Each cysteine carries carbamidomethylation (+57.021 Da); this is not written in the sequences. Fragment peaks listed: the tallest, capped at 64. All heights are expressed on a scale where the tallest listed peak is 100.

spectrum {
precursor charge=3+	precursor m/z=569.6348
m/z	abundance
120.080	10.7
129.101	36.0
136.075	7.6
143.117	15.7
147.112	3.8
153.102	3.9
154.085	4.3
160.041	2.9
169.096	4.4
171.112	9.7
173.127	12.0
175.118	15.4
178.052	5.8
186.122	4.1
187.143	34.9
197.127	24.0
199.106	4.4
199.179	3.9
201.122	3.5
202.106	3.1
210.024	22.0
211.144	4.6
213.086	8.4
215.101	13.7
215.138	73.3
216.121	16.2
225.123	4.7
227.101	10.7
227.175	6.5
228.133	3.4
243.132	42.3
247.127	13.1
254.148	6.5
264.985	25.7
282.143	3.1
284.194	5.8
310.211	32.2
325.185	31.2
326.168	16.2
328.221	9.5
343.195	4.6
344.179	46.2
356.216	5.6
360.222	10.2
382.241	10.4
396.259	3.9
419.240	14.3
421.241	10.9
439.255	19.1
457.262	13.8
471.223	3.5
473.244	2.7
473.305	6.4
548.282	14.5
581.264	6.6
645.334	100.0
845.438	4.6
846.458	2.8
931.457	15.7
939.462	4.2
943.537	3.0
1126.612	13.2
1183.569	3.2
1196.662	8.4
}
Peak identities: 645.33: y5; 931.46: b9-H2O; 175.12: y1; 548.28: y4; 419.24: y3; 1126.61: y10; 581.26: b5; 471.22: int(PELM); 228.13: b2
Putative peptide: LNDTHPALSIPELMR
Confidence in the match: secure
Mods: none; Elemental formula: C74H123N21O23S; Mass error: +0.3 ppm; Bonds covered: 6 of 14; Protein: Glycogen phosphorylase, brain form (PYGB, P11216); Residues: 338-352; Termini: one end was not made by the enzyme

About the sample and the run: The sample was prepared from Homo sapiens. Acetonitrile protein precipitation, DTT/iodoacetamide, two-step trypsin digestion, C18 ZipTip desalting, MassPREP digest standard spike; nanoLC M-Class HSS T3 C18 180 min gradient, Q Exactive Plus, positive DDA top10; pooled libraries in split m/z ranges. Sample details: material: eccrine sweat; clinical group: healthy. Proteins were cut into peptides with trypsin. The experiment used Q Exactive Plus as its mass spectrometer. Fragment peaks have been charge-reduced to 1+ wherever their charge could be determined.